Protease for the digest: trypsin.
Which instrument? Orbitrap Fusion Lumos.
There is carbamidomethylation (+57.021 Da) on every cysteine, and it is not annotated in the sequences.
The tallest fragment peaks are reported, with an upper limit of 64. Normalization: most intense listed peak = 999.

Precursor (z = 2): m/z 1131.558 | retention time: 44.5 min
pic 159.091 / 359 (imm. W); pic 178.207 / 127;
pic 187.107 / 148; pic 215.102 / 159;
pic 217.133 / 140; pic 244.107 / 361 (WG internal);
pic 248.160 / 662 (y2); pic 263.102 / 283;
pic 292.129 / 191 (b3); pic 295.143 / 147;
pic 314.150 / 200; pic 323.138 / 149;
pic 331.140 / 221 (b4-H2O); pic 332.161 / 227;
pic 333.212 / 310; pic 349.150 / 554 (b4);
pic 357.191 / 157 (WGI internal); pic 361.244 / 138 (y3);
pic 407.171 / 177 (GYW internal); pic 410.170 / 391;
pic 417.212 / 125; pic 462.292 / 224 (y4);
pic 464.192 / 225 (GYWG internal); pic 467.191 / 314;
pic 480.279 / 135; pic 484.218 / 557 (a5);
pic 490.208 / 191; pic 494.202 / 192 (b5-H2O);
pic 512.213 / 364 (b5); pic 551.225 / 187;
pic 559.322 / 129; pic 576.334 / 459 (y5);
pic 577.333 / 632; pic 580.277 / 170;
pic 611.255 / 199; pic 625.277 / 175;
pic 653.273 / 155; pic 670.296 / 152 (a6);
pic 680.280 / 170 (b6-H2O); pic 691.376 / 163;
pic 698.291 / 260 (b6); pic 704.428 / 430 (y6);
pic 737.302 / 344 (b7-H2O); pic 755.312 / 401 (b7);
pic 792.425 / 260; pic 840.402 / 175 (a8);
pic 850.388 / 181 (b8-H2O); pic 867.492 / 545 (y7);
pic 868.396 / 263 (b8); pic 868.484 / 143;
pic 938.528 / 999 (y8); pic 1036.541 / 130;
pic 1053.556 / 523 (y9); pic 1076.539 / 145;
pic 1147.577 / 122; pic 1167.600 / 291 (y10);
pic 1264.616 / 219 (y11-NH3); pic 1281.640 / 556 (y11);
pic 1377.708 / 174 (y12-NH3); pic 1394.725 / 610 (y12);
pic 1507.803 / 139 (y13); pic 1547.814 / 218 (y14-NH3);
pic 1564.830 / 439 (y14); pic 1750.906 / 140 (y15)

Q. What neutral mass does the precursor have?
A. 2261.101 Da, which is the difference m/z − 1.00728 multiplied by 2.

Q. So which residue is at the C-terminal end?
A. Lysine [K].

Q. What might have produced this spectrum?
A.
#1 SGFGYWGILNNN(deam)AYKNTITK - confident, 98%

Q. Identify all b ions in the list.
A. b3, b4, b5, b6, b7 and b8.

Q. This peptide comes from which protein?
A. Porin (Fjoh_1779, A5FJ03), residues 290 to 309.

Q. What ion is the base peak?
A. m/z 938.528 is identified as y8, representing the last 8 residues (AYKNTITK), charge 1+.

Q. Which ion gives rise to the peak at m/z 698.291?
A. m/z 698.291 = b6; the first 6 residues (SGFGYW), charge 1+.